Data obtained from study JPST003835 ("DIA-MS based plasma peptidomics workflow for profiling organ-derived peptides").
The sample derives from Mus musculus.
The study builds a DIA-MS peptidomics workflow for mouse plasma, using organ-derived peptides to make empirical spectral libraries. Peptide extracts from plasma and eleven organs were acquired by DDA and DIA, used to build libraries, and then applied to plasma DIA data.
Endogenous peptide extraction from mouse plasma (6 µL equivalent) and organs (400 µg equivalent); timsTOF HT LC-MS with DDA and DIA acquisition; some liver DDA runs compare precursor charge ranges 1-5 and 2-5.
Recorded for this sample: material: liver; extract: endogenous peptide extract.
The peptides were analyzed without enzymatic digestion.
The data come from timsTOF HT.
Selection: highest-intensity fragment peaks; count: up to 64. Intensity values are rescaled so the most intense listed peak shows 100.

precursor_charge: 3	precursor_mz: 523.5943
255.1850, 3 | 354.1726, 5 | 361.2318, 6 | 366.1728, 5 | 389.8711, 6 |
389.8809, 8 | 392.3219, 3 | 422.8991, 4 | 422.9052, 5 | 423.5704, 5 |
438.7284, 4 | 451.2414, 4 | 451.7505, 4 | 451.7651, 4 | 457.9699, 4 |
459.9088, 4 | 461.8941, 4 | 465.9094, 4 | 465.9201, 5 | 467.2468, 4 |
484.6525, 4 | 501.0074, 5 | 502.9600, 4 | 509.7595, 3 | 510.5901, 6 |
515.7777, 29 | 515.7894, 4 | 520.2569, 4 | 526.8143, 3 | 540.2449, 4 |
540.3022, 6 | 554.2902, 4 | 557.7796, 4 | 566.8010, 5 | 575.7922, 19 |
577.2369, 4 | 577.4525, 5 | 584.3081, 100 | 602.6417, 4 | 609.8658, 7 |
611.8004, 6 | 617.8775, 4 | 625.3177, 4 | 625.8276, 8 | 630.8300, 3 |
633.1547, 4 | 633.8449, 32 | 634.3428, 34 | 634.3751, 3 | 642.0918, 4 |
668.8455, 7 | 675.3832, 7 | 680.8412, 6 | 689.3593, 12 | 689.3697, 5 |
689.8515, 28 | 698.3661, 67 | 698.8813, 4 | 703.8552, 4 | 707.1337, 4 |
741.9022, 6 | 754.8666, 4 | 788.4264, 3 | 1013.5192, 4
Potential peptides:
1) [Acetyl]-MEVHELFRYFR (0.99)
Chemical formula: C73H105N19O18S | Monoisotopic mass: 1567.7606 Da | Precursor error: +0.3 ppm | Protein match: Long-chain-fatty-acid--CoA ligase 1 (Acsl1, P41216) | Protein positions: 1-11 | Species: Mus musculus | Order not fixed by the main ion series: E5-L6, F7-R11
Peaks accounted for:
255.1850, 3 ? | 354.1726, 5 ? | 361.2318, 6 ? | 366.1728, 5 ? | 389.8711, 6 ? |
389.8809, 8 ? | 392.3219, 3 ? | 422.8991, 4 y9+++ | 422.9052, 5 ? | 423.5704, 5 ? |
438.7284, 4 ? | 451.2414, 4 ? | 451.7505, 4 ? | 451.7651, 4 ? | 457.9699, 4 ? |
459.9088, 4 ? | 461.8941, 4 ? | 465.9094, 4 y10+++ | 465.9201, 5 ? | 467.2468, 4 ? |
484.6525, 4 ? | 501.0074, 5 ? | 502.9600, 4 ? | 509.7595, 3 ? | 510.5901, 6 ? |
515.7777, 29 y7++ | 515.7894, 4 ? | 520.2569, 4 ? | 526.8143, 3 ? | 540.2449, 4 ? |
540.3022, 6 ? | 554.2902, 4 ? | 557.7796, 4 ? | 566.8010, 5 ? | 575.7922, 19 y8-NH3++ |
577.2369, 4 ? | 577.4525, 5 ? | 584.3081, 100 y8++ | 602.6417, 4 ? | 609.8658, 7 ? |
611.8004, 6 ? | 617.8775, 4 ? | 625.3177, 4 ? | 625.8276, 8 ? | 630.8300, 3 ? |
633.1547, 4 ? | 633.8449, 32 y9++ | 634.3428, 34 y9++ M+1 | 634.3751, 3 ? | 642.0918, 4 ? |
668.8455, 7 ? | 675.3832, 7 ? | 680.8412, 6 ? | 689.3593, 12 y10-H2O++ | 689.3697, 5 ? |
689.8515, 28 y10-NH3++ | 698.3661, 67 y10++ | 698.8813, 4 ? | 703.8552, 4 ? | 707.1337, 4 ? |
741.9022, 6 ? | 754.8666, 4 ? | 788.4264, 3 y5+ | 1013.5192, 4 y7-NH3+